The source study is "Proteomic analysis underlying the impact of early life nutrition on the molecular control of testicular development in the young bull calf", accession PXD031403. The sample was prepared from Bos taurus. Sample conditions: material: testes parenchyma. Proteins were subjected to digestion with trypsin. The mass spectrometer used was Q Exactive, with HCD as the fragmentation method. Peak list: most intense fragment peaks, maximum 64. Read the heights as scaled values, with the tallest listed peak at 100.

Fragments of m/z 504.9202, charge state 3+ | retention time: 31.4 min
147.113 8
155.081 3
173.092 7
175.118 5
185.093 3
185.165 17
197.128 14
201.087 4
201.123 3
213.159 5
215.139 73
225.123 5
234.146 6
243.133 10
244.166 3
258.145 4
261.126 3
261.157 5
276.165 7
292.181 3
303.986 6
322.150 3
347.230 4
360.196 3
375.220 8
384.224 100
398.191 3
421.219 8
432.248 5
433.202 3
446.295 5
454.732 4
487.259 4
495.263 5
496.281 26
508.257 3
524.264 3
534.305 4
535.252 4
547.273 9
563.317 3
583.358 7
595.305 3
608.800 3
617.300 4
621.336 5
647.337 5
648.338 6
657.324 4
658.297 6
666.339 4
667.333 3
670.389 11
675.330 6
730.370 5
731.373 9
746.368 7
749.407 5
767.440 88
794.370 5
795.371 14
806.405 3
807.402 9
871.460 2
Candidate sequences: {"LC[+57.0215]HLAATAQDGVEK": "90%"}
Chemical formula: C63H105N19O22S
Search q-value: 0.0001
From protein: Golgin A2 (GOLGA2, A0A3Q1LTM9)
Location: 799-812
Taxon: Bos taurus
Precursor neutral mass: 1511.739 Da
Residues whose order the peaks leave open: L1-L4, V12-E13
Annotation: {"y5": 547.273, "y3": 375.220, "y1": 147.113, "y7": 746.368, "y6": 675.330, "y6-NH3": 658.297, "y4": 432.248, "y6-H2O": 657.324, "b6": 666.339, "y2-H2O": 258.145, "b5": 595.305, "b4": 524.264}
Likely interfering peptide: EIPSHVLSK (2+, m/z 505.29): y2 234.146, b2 243.133, y3 347.230, y4 446.295, y5 583.358, y6 670.389, y7 767.440